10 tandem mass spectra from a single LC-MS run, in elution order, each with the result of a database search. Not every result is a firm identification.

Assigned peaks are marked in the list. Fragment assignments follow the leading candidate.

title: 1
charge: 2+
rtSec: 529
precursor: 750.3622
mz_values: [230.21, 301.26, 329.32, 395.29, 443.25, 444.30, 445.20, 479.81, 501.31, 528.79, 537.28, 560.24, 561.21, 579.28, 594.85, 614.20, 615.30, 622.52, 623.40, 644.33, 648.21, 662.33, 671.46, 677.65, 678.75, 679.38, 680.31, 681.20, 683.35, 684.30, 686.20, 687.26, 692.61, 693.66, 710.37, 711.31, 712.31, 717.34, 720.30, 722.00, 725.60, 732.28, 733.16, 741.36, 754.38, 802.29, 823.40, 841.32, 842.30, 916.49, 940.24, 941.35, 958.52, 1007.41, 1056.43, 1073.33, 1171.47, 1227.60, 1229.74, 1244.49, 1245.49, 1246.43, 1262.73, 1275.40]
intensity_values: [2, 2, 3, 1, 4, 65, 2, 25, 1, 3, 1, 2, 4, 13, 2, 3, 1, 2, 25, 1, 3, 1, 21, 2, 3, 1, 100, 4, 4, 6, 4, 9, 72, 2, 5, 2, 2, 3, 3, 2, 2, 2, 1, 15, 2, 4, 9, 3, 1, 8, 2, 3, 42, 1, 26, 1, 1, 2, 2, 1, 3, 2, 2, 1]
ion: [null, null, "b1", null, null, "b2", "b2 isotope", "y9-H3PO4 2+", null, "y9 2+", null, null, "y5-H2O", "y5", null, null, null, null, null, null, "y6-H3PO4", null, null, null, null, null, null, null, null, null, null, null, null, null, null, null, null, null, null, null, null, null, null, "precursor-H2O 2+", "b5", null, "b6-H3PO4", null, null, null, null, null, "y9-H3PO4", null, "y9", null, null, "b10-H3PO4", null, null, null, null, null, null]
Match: (tmt)-VDGPRS(ph)PSYGR
Confidence: high
Lower-ranked matches: (tmt)-VDGPRSPS(ph)YGR (very low)
The site of the modification is ambiguous.

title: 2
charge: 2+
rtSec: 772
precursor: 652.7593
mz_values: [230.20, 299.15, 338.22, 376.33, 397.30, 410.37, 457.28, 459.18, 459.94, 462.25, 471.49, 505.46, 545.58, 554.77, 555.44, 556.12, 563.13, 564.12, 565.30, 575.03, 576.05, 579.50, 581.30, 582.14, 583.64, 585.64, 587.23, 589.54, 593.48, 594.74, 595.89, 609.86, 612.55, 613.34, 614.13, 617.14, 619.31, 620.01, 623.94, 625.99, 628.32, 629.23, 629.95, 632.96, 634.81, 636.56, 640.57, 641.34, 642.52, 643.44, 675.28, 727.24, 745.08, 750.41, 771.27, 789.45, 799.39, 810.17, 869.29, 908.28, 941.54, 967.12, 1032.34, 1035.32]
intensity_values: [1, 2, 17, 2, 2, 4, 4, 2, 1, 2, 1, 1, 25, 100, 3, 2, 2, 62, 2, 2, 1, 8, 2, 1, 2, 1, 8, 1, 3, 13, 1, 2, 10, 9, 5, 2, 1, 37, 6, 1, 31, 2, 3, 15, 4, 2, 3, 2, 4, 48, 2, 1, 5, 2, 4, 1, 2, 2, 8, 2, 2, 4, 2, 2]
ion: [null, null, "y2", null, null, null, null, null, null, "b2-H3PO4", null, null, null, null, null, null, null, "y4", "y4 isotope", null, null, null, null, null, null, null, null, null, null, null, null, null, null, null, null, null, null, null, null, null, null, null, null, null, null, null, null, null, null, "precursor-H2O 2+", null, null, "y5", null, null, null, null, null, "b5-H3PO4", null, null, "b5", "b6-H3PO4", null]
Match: (tmt)-S(ph)YT(ph)PEYR
Confidence: very high

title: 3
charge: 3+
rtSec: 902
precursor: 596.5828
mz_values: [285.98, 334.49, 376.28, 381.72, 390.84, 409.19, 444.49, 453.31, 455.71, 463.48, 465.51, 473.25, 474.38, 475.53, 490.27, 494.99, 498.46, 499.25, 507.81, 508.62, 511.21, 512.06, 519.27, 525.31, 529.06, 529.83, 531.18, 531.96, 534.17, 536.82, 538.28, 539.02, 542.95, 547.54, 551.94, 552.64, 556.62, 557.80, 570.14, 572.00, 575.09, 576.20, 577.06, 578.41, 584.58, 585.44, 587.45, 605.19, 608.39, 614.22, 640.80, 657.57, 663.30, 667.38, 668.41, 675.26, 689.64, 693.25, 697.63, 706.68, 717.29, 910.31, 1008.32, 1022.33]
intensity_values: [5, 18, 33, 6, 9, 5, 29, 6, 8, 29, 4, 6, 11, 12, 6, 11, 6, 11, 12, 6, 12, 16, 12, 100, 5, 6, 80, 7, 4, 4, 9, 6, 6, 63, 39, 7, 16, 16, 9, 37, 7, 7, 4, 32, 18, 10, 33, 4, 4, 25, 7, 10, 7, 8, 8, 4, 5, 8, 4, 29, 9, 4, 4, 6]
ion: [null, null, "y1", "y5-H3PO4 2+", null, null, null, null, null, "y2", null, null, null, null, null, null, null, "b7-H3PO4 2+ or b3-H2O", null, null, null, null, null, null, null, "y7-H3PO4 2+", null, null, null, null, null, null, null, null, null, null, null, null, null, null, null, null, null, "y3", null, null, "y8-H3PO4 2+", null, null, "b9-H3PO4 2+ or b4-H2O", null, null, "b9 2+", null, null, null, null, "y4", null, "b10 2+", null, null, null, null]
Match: (tmt)-SLSDS(ph)ES(ph)DDSK(tmt)
Confidence: very low
Lower-ranked matches: (tmt)-SLS(ph)DSES(ph)DDSK(tmt) (very low); (tmt)-SLS(ph)DS(ph)ESDDSK(tmt) (very low); (tmt)-S(ph)LSDS(ph)ESDDSK(tmt) (very low)
The site of the modification is ambiguous.

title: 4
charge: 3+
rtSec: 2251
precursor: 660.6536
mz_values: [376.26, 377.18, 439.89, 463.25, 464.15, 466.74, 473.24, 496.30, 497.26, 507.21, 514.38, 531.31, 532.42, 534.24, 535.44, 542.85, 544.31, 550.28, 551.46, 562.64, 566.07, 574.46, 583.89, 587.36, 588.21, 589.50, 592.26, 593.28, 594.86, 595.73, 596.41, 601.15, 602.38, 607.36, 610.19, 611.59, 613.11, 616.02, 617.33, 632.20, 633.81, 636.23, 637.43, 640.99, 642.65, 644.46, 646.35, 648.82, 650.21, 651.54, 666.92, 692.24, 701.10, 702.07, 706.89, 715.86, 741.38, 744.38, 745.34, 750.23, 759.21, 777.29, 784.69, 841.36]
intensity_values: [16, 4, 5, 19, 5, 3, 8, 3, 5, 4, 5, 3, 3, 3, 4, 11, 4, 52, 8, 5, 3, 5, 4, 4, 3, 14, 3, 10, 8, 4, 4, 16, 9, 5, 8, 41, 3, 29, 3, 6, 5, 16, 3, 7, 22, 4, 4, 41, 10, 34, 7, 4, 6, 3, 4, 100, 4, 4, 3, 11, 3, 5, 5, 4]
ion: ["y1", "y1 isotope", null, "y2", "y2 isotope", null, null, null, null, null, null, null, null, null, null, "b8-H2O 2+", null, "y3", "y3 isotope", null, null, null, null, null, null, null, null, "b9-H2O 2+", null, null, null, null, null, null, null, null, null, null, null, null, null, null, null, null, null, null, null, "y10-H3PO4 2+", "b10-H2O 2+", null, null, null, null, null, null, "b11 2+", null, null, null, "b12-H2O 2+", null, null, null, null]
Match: (tmt)-SAPTS(ph)PT(ph)ATNISSK(tmt)
Confidence: very low
Lower-ranked matches: (tmt)-S(ph)APTS(ph)PTATNISSK(tmt) (very low); (tmt)-SAPT(ph)S(ph)PTATNISSK(tmt) (very low); (tmt)-SAPTS(ph)PTAT(ph)NISSK(tmt) (very low)
The site of the modification is ambiguous.

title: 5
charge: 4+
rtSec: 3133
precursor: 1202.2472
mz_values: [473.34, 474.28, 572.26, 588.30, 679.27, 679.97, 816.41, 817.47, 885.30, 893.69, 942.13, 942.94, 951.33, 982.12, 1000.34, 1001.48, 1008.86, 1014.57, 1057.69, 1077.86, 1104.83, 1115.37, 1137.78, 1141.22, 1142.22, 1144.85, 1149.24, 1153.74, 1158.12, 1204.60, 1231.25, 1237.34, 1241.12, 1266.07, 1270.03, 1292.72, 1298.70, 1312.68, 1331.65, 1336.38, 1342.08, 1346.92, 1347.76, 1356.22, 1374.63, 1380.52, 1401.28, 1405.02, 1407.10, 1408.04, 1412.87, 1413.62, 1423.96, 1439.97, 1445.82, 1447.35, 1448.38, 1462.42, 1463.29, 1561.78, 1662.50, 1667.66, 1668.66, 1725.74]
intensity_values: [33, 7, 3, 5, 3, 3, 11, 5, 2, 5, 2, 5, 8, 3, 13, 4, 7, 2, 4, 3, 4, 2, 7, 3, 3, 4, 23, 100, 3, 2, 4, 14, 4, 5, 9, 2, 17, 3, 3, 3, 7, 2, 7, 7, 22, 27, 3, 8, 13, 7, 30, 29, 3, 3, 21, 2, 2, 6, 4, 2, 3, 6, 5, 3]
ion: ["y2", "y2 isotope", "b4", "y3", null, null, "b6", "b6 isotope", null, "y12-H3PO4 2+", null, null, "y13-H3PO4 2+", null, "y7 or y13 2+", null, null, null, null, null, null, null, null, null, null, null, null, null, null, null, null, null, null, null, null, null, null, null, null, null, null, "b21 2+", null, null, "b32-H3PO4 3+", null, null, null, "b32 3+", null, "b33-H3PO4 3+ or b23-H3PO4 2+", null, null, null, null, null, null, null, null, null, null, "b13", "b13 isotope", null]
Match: (tmt)-LGGDEDGYEEEEDENSRQS(ph)EDDDS(ph)ETEK(tmt)PEADDPK(tmt)
Confidence: low
Lower-ranked matches: (tmt)-LGGDEDGYEEEEDENS(ph)RQSEDDDS(ph)ETEK(tmt)PEADDPK(tmt) (very low); (tmt)-LGGDEDGYEEEEDENSRQS(ph)EDDDSET(ph)EK(tmt)PEADDPK(tmt) (very low)
The site of the modification is ambiguous.

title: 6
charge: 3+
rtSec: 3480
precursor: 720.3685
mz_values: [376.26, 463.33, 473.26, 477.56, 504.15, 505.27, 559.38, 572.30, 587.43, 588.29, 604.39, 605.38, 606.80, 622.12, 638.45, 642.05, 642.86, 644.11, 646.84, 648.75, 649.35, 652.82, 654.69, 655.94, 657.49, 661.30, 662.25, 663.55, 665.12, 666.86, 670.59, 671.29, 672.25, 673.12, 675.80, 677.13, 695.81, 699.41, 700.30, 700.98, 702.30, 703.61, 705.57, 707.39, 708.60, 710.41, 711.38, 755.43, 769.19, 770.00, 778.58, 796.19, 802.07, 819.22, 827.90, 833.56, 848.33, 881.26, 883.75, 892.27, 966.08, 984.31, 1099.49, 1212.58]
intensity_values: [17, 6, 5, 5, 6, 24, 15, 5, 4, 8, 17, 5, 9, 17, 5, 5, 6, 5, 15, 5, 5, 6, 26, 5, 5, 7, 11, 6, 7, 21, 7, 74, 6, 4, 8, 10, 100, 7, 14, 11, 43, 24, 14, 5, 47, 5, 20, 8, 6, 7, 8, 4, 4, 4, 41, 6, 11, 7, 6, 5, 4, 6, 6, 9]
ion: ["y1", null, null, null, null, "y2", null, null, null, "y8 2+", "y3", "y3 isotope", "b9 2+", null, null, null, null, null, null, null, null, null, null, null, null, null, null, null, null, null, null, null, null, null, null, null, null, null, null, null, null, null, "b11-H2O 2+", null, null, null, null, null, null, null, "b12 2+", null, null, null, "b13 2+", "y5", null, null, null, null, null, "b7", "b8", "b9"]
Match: (tmt)-SQAS(ph)TTVDINTQVEK(tmt)
Confidence: low
Lower-ranked matches: (tmt)-SQAST(ph)TVDINTQVEK(tmt) (very low); (tmt)-SQASTT(ph)VDINTQVEK(tmt) (very low); (tmt)-S(ph)QASTTVDINTQVEK(tmt) (very low)
The site of the modification is ambiguous.

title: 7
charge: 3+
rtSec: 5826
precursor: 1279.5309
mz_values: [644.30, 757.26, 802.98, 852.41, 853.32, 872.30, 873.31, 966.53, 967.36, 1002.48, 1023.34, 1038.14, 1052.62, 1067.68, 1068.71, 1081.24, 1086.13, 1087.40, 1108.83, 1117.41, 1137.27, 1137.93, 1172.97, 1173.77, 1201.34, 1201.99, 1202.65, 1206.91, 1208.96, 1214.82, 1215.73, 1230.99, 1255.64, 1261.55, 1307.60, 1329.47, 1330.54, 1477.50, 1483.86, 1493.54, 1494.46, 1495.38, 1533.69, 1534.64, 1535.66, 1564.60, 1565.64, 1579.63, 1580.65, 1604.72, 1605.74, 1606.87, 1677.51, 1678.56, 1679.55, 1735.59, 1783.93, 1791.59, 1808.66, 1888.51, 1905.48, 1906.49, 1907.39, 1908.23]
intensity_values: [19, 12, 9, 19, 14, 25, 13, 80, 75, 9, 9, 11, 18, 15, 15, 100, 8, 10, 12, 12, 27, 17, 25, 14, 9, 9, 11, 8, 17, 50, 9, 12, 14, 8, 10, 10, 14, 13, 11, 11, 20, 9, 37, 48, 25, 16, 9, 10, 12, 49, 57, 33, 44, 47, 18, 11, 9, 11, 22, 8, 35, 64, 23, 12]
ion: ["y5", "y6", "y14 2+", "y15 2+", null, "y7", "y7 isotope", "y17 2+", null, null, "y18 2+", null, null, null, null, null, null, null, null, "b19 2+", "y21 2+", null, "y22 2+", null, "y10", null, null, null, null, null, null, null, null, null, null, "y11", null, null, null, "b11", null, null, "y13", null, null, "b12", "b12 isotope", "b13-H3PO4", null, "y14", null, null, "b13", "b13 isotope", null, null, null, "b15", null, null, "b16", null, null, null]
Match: (tmt)-AAQQDS(ph)DS(ph)DGEALGGNPMVAGFQDDVDLEDQPR
Confidence: high

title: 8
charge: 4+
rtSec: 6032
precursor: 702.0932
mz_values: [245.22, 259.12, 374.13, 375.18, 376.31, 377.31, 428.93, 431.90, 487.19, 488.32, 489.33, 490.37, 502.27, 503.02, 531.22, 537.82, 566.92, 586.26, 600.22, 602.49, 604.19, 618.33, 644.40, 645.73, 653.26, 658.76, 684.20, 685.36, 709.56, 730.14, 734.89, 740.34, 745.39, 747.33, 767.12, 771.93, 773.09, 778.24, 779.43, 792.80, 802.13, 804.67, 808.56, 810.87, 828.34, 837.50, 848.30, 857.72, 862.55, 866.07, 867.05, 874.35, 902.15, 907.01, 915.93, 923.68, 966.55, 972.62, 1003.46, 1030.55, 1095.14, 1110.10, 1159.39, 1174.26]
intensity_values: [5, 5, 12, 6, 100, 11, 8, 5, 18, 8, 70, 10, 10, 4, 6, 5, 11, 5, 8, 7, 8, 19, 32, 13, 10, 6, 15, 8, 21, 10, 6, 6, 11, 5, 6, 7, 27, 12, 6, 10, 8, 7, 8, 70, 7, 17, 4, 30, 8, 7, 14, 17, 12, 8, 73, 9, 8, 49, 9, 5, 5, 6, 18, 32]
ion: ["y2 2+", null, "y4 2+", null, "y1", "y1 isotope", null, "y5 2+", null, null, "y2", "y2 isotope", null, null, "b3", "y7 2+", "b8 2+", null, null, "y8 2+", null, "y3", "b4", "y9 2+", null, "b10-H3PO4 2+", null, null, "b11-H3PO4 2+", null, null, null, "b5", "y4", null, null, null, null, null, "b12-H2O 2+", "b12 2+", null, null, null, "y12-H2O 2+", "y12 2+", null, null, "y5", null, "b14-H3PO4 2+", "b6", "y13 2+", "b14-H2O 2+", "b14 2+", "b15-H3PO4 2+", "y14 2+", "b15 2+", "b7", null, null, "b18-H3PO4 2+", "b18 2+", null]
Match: (tmt)-TSLITEEEDS(ph)TSEVLDEELK(tmt)
Confidence: moderate
Lower-ranked matches: (tmt)-TSLITEEEDST(ph)SEVLDEELK(tmt) (very low); (tmt)-TSLITEEEDSTS(ph)EVLDEELK(tmt) (very low)
The site of the modification is ambiguous.

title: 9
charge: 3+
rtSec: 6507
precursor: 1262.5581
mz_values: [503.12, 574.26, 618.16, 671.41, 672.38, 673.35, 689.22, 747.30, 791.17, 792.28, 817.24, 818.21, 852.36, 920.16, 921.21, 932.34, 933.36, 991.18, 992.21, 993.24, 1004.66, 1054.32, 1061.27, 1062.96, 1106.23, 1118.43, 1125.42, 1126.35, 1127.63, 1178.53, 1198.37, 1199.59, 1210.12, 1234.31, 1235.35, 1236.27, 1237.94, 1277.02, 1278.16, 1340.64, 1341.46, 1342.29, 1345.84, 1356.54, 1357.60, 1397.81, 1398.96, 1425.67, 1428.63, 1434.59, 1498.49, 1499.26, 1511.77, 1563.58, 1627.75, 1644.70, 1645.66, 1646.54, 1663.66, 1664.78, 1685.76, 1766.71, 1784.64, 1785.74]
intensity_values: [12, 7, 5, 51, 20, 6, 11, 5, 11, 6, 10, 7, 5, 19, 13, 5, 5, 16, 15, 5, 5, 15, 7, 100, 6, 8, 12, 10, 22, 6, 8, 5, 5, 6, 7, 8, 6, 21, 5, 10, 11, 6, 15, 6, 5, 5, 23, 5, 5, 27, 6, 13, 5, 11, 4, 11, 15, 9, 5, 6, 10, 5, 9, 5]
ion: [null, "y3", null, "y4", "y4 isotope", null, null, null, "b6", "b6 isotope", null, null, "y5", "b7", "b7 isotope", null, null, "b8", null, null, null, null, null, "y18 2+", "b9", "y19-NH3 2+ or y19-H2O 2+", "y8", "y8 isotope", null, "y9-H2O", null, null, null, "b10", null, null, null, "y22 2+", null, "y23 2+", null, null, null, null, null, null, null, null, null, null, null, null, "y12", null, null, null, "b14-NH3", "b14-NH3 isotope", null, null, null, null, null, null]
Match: (ac)-MEDPFEEADQPTTEPGMVLDSVEAGDTT(ph)PPTK(tmt)
Confidence: high
Lower-ranked matches: (ac)-MEDPFEEADQPTTEPGMVLDSVEAGDT(ph)TPPTK(tmt) (very low)
The site of the modification is ambiguous.

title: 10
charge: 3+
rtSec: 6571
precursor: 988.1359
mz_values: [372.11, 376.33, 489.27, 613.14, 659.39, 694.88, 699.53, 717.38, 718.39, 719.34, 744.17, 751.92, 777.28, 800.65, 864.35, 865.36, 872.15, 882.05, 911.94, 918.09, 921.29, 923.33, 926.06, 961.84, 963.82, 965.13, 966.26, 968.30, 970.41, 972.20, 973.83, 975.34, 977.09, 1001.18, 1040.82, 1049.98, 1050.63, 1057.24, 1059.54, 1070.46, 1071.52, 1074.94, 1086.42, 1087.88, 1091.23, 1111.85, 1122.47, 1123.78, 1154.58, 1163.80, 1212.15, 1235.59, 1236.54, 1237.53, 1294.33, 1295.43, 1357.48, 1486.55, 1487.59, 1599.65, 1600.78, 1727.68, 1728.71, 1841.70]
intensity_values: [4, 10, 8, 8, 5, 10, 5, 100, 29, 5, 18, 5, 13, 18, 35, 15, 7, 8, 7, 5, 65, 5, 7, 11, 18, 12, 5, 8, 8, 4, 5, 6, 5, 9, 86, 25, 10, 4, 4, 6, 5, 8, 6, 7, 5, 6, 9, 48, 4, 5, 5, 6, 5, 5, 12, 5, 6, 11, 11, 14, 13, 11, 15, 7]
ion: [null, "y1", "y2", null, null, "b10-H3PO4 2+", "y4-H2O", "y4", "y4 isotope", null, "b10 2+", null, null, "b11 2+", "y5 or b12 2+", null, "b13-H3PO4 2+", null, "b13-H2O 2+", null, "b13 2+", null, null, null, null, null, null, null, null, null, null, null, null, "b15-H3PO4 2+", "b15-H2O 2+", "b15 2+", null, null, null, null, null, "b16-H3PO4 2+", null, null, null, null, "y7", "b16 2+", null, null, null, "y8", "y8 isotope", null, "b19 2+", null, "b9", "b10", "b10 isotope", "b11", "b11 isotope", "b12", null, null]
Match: (tmt)-ELS(ph)EESEDEELQLEEFPMLK(tmt)
Confidence: low
Lower-ranked matches: (tmt)-ELSEES(ph)EDEELQLEEFPMLK(tmt) (very low)
The site of the modification is ambiguous.

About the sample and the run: The sample is from Homo sapiens. Sample details: strain: HEK293T; material: cells; extract: phosphopeptide enrichment (Fe-NTA); fraction: 3. Proteins were digested with trypsin. The spectra come from Orbitrap Fusion Lumos, and fragmentation was by CID. The fragment scans are low resolution (about ±0.5 m/z).